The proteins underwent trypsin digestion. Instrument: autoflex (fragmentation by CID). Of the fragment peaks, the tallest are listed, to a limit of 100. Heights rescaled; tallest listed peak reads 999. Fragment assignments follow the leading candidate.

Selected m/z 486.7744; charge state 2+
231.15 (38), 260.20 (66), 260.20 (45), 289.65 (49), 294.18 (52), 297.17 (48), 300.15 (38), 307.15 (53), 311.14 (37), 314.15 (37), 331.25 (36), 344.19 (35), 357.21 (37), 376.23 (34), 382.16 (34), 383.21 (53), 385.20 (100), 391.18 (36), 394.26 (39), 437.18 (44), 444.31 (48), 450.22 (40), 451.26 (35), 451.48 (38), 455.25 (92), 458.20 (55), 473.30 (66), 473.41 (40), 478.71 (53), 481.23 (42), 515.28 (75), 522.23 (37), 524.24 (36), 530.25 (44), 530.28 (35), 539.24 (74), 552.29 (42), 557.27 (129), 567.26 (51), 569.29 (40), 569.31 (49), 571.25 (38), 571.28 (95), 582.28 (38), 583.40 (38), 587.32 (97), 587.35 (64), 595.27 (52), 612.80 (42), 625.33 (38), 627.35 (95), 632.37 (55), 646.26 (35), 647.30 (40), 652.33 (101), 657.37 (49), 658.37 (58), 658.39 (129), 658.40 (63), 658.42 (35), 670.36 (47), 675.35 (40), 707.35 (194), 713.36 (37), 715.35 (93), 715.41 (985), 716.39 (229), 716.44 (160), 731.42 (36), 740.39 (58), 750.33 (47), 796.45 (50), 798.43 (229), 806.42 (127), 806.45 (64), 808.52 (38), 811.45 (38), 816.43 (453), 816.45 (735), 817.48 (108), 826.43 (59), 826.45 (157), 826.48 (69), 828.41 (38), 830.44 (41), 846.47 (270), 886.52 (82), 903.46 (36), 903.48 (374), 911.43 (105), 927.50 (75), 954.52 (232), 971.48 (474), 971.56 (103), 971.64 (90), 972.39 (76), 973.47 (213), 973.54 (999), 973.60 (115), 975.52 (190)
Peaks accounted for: 715.41 y8 | 816.45 y9 | 798.43 y9-H2O | 826.45 b9 | 658.39 y7 | 571.28 b6 | 473.30 y5 | 260.20 y2 | 587.35 y6 | 294.18 y6++ | 314.15 GANA internal | 713.36 b8
Peptide candidates:
- [Carbamidomethyl]-VTGANAAAIK - very likely
Mods: carbamidomethylation on the N-terminus | Theoretical neutral mass: 971.5400 Da | Error: -5.9 ppm | Share of listed intensity explained: 25% | Cleavages seen: 8 of 9 | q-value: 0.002